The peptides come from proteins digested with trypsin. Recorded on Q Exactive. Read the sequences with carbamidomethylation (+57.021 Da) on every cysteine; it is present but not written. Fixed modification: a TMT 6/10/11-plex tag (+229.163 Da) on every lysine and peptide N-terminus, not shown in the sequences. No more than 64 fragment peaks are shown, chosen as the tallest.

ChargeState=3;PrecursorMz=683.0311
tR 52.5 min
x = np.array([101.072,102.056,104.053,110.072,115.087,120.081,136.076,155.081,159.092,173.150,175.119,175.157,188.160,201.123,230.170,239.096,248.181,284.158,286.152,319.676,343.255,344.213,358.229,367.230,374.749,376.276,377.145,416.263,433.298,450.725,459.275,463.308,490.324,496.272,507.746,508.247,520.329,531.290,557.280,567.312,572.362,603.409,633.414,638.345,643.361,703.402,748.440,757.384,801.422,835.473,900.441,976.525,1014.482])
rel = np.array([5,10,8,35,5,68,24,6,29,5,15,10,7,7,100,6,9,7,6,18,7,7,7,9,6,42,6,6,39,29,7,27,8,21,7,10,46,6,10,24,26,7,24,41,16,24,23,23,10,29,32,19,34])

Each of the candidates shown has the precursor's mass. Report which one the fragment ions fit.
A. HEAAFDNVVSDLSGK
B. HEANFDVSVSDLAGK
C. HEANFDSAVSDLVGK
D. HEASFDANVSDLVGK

A, i.e. HEAAFDNVVSDLSGK. b and y ions matched: 17 for A, 6 for B, 6 for C and 7 for D.

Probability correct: 0.99
Peak identities:
102.056: immonium E
110.072: immonium H
120.081: immonium F
201.123: int(LS)
230.170: intact tag
284.158: b3++
319.676: b4++
367.230: b1
376.276: y1
377.145: int(FDN)
433.298: y2
450.725: b6++
496.272: b2
507.746: b7++
520.329: y3
557.280: b8++
567.312: b3
633.414: y4
638.345: b4
748.440: y5
835.473: y6
900.441: b6
1014.482: b7